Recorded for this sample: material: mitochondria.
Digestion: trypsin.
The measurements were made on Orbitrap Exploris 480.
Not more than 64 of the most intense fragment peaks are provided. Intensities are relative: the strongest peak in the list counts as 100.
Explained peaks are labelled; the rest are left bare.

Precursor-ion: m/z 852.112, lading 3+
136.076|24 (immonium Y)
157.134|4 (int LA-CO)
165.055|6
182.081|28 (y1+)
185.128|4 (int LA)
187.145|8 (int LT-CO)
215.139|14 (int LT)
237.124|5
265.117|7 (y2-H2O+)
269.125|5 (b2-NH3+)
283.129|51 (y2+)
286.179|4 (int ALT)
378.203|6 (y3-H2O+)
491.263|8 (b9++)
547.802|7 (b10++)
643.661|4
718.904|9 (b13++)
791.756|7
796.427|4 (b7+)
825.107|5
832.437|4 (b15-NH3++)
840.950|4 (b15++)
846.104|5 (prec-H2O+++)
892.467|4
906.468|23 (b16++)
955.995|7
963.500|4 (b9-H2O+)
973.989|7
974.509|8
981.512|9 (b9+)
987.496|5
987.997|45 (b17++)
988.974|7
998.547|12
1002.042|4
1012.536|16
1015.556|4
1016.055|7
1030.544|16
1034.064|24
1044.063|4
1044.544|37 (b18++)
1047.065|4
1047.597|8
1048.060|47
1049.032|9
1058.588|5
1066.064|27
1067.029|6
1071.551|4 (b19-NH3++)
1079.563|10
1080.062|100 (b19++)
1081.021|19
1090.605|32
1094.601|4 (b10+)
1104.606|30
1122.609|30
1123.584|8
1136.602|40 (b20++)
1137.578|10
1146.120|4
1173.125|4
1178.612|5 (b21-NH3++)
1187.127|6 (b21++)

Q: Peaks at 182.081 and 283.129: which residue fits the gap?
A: The gap amounts to 101.048; the matching residue is threonine (T) at residue mass 101.048.

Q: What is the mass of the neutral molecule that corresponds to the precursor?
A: Using (m/z − 1.00728) × 3, the mass is 2553.314 Da.

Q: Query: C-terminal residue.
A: Y, tyrosine.

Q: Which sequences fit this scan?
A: ERPVTVNGQIVSRPM(+15.99)MYLALTY
Confidence: 90%
Next best: ERPVTVNGQIVSRPMM(+15.99)YLALTY, 5%

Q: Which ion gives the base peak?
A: The ion b19++ gives the peak at m/z 1080.062; it corresponds to the first 19 residues (ERPVTVNGQIVSRPMMYLA), charge 2+.

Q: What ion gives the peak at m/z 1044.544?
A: m/z 1044.544 is due to b18++, that is, the first 18 residues (ERPVTVNGQIVSRPMMYL), charge 2+.